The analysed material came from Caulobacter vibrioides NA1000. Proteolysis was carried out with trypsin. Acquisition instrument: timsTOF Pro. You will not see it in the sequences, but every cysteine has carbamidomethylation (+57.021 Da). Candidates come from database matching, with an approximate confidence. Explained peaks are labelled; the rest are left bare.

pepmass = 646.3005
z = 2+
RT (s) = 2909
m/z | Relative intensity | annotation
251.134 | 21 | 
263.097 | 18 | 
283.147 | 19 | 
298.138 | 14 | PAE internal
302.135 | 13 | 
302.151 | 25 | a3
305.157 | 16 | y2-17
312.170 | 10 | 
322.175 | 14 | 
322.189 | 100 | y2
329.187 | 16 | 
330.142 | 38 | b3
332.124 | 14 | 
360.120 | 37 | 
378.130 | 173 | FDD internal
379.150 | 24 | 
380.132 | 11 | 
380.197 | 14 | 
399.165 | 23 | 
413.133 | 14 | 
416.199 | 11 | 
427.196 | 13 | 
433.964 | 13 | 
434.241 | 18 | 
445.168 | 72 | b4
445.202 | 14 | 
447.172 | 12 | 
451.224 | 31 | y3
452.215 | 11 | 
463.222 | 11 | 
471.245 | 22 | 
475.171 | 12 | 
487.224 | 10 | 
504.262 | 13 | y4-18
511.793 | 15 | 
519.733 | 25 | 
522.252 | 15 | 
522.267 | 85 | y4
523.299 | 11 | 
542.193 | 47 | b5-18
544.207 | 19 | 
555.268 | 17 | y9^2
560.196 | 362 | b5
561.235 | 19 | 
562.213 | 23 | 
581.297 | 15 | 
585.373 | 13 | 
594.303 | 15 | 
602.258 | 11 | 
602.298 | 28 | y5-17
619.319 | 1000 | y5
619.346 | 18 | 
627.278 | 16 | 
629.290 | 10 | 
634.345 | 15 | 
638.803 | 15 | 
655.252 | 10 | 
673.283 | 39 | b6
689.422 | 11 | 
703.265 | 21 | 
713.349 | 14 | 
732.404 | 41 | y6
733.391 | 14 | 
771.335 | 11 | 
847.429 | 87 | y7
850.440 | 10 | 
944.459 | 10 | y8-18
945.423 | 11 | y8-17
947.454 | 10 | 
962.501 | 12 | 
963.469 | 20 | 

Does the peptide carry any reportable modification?
Yes, namely cyclisation to pyroglutamate on the N-terminus.

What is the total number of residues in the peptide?
11 residues in total.

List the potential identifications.
[-17.0265]-QAFDDLPAEFR
Estimated confidence: 0.99

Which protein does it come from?
Acetylglutamate kinase (CCNA_03597, A0A0H3CCM0), residues 20 to 30.

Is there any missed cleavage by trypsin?
Count: 0.

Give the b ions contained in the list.
b3, b4, b5 and b6.